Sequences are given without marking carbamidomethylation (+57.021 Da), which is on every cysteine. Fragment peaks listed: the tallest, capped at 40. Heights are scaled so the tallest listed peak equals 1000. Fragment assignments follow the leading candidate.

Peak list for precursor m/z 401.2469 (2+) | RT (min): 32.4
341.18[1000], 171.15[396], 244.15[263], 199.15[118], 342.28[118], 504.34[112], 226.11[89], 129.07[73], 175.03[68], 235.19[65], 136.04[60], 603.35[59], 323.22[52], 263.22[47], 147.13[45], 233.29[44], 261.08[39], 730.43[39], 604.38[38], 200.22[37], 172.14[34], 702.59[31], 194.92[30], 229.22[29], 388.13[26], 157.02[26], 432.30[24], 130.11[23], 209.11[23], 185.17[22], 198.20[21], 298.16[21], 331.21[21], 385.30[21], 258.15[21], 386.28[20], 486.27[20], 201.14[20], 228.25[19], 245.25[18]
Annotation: y1-H2O+ = 129.07; Imm-Y = 136.04; y1+ = 147.13; a2+ = 171.15; b2+ = 199.15; y2-H2O+ = 226.11; y2+ = 244.15; b3+ = 298.16; y3-H2O+ = 323.22; y3+ = 341.18; y4-H2O+ = 486.27; y4+ = 504.34; y5+ = 603.35
Peptide call: VVVYPPK (confident)
Precursor error: -0.5 ppm | Bonds covered: 5 of 6 | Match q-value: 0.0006 | Neutral mass: 800.479 Da

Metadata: The biological material was derived from Arabidopsis thaliana. Sample details: treatment: CLE45 peptide; material: roots; dose: 20 nM; time: 3 h treatment; extract: anti-GFP immunoprecipitate, gel lane 15-250 kDa. Proteolysis was carried out with trypsin. Mass spectrometer: Orbitrap Fusion. Low-resolution MS/MS; allow 0.5 m/z on fragment masses.